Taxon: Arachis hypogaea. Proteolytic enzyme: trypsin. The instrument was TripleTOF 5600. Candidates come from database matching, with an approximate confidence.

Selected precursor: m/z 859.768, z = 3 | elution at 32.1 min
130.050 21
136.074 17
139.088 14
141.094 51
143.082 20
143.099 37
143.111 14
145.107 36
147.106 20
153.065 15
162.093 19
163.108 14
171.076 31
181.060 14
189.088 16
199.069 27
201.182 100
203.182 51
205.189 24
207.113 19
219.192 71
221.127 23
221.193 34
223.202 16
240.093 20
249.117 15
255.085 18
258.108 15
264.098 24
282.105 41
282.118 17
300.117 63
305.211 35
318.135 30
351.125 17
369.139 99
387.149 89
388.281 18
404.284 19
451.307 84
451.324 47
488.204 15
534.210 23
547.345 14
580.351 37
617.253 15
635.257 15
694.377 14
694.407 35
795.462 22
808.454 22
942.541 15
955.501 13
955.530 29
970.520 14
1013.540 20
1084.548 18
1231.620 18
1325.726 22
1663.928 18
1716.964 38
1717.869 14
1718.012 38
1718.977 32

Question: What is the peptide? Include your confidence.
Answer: [Acetyl]-SSTSFTFNK[iTRAQ8plex]FEFNNEK[iTRAQ8plex]
Est. probability: 99%

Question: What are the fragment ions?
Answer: 130.050 -> b(1) | 189.088 -> a(2) | 199.069 -> b(2)-H2O | 300.117 -> b(3)-H2O | 305.211 -> intact tag | 318.135 -> b(3) | 387.149 -> b(4)-H2O | 451.324 -> y(1) | 534.210 -> b(5)-H2O | 580.351 -> y(2) | 635.257 -> b(6)-H2O | 694.407 -> y(3) | 795.462 -> int TFNK[iTRAQ8plex] | 808.454 -> y(4) | 955.501 -> y(5) | 1013.540 -> y(11) 2+ | 1084.548 -> y(6) | 1231.620 -> y(7) | 1663.928 -> y(8)

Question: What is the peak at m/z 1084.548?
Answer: m/z 1084.548 corresponds to y(6), i.e. the last 6 residues (EFNNEK), charge 1+.

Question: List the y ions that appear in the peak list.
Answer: y1, y2, y3, y4, y5, y6, y7, y8 and y11.

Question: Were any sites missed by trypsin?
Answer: Cleavage did not occur after K9; the total is 1.

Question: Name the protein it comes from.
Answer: Legume lectin domain-containing protein (Ahy_A07g036504, A0A445CGB9), residues 2 to 17 (shared; other genes: 1).